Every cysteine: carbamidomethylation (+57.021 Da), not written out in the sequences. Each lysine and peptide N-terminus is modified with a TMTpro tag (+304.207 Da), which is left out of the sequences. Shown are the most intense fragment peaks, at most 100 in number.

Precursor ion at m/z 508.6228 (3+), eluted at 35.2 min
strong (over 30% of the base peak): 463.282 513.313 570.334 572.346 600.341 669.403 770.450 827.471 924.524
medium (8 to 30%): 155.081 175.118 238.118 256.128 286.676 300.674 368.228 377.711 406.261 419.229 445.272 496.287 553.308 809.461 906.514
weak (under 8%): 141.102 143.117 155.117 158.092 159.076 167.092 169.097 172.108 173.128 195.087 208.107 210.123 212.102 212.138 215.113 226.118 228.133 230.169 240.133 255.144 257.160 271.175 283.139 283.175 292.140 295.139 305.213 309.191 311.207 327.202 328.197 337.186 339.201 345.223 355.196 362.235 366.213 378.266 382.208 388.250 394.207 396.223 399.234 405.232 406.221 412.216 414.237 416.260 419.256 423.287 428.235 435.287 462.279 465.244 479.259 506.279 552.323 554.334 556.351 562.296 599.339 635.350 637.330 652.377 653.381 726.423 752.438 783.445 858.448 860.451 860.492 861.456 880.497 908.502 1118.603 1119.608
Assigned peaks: PA-CO internal = 141.102, PG internal = 155.081, y1-NH3 = 158.092, GT internal = 159.076, GH-CO internal = 167.092, PA internal = 169.097, y1 = 175.118, GH internal = 195.087, GPA internal = 226.118, PGT-H2O internal = 238.118, PGT internal = 256.128, y5++ = 257.160, y2-NH3 = 271.175, GPAG internal = 283.139, GHP internal = 292.140, b3++ = 300.674, whole tag = 305.213, y3-NH3 = 328.197, PAGI internal = 339.201, y3 = 345.223, PGTV internal = 355.196, b5++ = 377.711, a1 = 378.266, y4-NH3 = 399.234, y9-H2O++ = 405.232, b1 = 406.261, PGTVG internal = 412.216, y9++ = 414.237, y4 = 416.260, b6-H2O++ = 419.229, b6++ = 428.235, a2 = 435.287, b2-H2O = 445.272, b2 = 463.282, y5-NH3 = 496.287, b8++ = 506.279, y5 = 513.313, y6-NH3 = 553.308, y6 = 570.334, a3 = 572.346, b3 = 600.341, y7-NH3 = 652.377, y7 = 669.403, y8-H2O = 752.438, y8 = 770.450, y9-H2O = 809.461, y9 = 827.471, y10-H2O = 906.514, y10 = 924.524, y12 = 1118.603, y12 isotope = 1119.608
Peptide matches:
1) TGHPGTVGPAGIR 99%
Molecular formula: C60[13C]7H111N19[15N]2O19
Calculated mass: 1522.8541 Da
Precursor error: -4.9 ppm
Intensity explained: 83%
Cleavages seen: 11 of 12
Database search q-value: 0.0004
Source protein: Collagen alpha-2(I) chain (COL1A2, P08123)
Residues: 1068-1080
Species: Homo sapiens
Measured neutral mass: 1522.847 Da
Residues the ladder does not order: G11-I12

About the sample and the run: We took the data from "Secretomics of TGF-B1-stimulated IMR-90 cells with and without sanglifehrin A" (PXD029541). The sample is from Homo sapiens. The sample: strain: IMR-90; material: lung fibroblast culture supernatant (secretome); method: TMT multiplexed, Orbitrap Fusion Lumos; extract: tryptic peptides. Cleaved with trypsin.